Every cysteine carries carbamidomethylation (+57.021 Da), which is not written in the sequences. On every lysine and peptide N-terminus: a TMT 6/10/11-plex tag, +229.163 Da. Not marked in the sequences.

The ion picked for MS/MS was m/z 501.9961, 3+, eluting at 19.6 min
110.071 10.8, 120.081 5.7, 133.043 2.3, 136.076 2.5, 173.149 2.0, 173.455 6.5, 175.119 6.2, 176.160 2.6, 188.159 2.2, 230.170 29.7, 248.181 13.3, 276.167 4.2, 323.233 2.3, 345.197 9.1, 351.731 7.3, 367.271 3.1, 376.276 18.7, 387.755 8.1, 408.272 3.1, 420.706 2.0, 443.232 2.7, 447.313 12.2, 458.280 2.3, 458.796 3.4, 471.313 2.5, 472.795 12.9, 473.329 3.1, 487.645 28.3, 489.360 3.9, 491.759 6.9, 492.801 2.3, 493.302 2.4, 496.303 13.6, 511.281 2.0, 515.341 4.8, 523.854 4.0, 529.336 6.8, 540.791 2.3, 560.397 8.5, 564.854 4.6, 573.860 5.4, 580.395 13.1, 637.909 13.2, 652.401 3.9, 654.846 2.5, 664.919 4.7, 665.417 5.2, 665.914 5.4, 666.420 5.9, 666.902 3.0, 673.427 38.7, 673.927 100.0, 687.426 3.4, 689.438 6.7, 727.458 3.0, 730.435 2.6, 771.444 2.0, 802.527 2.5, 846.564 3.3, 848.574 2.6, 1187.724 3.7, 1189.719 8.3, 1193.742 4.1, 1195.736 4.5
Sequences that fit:
1. DIKEIAK | 85%
2. KDLEIAK | 10%
PTMs: only the fixed ones | Elemental formula: C60[13C]12H125N12[15N]3O18 | Calculated mass: 1502.9641 Da | Share of listed intensity explained: 26% | Bond coverage: 6 of 6 | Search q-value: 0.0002 | Protein match: Adenosine kinase (ADK, P55263) | Protein positions: 257-263 | Precursor neutral mass: 1502.966 Da
Matched peaks for the leading candidate: 230.170 [tag ion] | 345.197 [b1] | 376.276 [y1] | 408.272 [b3 2+] | 447.313 [y2] | 458.280 [b2] | 472.795 [b4 2+] | 515.341 [y5-NH3 2+] | 523.854 [y5 2+] | 529.336 [b5 2+] | 560.397 [y3] | 564.854 [b6 2+] | 580.395 [y6 2+] | 689.438 [y4]

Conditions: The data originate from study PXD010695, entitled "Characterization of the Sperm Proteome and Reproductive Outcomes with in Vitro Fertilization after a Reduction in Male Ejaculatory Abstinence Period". The sample derives from Homo sapiens. Recorded for this sample: material: sperm from semen; clinical group: normal. Digestion of the proteins employed trypsin. The mass spectrometer used was Orbitrap Fusion, with HCD as the fragmentation method.